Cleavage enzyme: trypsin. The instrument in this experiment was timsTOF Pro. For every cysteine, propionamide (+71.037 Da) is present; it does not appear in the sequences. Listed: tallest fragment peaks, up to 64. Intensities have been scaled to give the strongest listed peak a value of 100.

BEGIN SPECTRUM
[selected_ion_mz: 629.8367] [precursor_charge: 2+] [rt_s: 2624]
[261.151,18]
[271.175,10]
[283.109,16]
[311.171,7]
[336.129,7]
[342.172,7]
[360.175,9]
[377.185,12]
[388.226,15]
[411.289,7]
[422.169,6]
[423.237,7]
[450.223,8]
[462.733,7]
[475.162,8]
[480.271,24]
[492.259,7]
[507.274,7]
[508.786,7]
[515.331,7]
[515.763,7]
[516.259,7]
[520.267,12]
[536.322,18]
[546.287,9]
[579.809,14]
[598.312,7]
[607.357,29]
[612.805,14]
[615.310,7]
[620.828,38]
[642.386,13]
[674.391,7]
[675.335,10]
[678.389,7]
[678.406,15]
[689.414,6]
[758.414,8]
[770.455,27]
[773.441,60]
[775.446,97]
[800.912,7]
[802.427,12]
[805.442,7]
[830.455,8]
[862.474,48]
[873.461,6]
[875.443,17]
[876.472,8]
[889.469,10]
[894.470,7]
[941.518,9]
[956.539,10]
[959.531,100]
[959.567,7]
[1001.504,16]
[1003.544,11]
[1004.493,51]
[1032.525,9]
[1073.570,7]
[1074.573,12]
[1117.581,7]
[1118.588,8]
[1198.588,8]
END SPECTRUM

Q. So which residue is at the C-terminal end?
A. Arginine (R).

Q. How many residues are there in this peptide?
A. 12 residues in total.

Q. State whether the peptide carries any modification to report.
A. No reportable modification.

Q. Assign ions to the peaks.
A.
y9: 959.531
y7: 775.446
y8: 862.474
precursor-H2O 2+: 620.828
y5: 607.357
y9 2+: 480.271
y4: 536.322
b3-NH3: 283.109
y7 2+: 388.226
y9-H2O: 941.518
y7-NH3: 758.414
y6: 678.389
y10: 1073.570
y3: 423.237

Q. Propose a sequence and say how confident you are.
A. ANNPSPAALTFR - very high

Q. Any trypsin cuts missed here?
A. There are none.

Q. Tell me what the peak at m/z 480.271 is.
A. m/z 480.271 is labelled y9 2+, which refers to the last 9 residues (PSPAALTFR), charge 2+.

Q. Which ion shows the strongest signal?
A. At m/z 959.531 the ion is y9, which denotes the last 9 residues (PSPAALTFR), charge 1+.